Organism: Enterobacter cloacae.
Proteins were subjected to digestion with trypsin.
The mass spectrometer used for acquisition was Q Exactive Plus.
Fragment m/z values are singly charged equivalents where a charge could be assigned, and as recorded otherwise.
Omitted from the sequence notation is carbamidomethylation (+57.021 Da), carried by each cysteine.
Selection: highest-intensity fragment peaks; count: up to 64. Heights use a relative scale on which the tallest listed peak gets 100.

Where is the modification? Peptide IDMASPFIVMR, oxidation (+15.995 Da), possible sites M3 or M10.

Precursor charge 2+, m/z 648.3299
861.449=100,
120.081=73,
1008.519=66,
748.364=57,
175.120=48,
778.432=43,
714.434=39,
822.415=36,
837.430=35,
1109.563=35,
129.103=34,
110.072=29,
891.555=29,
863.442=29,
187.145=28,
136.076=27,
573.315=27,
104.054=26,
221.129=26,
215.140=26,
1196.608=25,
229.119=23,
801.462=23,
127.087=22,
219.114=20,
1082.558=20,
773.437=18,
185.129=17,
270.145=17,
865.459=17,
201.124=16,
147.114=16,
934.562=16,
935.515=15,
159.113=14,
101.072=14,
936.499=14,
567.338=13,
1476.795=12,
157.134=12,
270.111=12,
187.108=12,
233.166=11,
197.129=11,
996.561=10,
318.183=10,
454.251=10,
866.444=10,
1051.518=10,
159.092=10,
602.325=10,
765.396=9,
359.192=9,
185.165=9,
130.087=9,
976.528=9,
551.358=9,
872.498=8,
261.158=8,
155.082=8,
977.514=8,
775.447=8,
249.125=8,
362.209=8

M10 is the modified position, so the peptide reads IDMASPFIVM[Oxidation]R. M10 fits y6 at 778.432, y7 at 865.459 and y8 at 936.499; the alternative, M3, fails to.

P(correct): 0.99
Ion assignments:
* 104.05 = Imm-M
* 120.08 = Imm-F
* 175.12 = y1
* 201.12 = a2
* 229.12 = b2
* 714.43 = y6-CH4SO
* 778.43 = y6
* 801.46 = y7-CH4SO
* 865.46 = y7
* 872.50 = y8-CH4SO
* 936.50 = y8